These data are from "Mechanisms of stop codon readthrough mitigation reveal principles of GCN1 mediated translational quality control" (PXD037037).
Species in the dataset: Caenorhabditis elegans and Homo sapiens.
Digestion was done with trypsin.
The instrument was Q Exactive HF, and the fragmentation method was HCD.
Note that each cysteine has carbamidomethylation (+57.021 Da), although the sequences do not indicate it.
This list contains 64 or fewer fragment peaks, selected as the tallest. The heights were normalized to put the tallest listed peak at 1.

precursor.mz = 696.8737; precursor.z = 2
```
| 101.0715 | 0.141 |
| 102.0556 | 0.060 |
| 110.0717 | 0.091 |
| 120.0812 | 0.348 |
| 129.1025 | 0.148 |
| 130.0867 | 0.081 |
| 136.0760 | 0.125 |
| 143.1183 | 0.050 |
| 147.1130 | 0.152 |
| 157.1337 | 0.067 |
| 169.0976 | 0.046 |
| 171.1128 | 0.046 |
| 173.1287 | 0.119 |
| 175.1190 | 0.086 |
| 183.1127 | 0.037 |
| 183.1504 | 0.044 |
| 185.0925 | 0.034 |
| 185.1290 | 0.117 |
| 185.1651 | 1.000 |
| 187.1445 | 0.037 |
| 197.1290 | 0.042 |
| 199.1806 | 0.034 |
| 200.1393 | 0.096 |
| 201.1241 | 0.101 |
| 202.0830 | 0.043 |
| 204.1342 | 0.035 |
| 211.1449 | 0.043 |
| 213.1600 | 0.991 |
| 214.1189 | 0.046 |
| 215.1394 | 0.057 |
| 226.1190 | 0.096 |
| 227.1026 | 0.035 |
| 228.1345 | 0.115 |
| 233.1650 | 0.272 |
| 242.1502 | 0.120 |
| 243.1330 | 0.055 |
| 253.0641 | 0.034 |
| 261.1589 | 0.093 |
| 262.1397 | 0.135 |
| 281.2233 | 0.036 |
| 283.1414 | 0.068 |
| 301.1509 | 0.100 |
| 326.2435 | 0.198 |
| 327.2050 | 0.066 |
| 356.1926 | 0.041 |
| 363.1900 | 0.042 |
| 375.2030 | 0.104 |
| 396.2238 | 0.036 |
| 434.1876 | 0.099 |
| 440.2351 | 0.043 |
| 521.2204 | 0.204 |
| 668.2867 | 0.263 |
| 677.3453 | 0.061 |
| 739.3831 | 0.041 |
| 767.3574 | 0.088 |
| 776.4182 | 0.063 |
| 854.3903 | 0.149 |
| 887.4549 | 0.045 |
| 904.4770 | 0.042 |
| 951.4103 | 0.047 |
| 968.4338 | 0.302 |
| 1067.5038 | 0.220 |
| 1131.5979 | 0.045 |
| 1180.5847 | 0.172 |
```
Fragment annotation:
- y1, 147.1130
- y2, 262.1397
- y4, 434.1876
- y5, 521.2204
- y6, 668.2867
- y7, 767.3574
- y8, 854.3903
- y9, 968.4338
- y10, 1067.5038
- y11, 1180.5847
- b2, 213.1600
- b3, 326.2435
- b11, 1131.5979
- y1-H2O, 129.1025
- y1-NH3, 130.0867
- y9-NH3, 951.4103
- a2, 185.1651
- internal-NS, 202.0830
- internal-VN, 214.1189
- internal-VNS-H2O, 283.1414
- internal-VNS, 301.1509
- internal-IVN, 327.2050
- F immonium, 120.0812
Top candidate: LVIVNSVFSGDDK (prob. 0.99)
Share of listed intensity explained: 63%
Bonds covered: 10 of 12
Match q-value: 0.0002
Precursor neutral mass: 1391.733 Da
Residues whose order the peaks leave open: L1-V2, G10-D11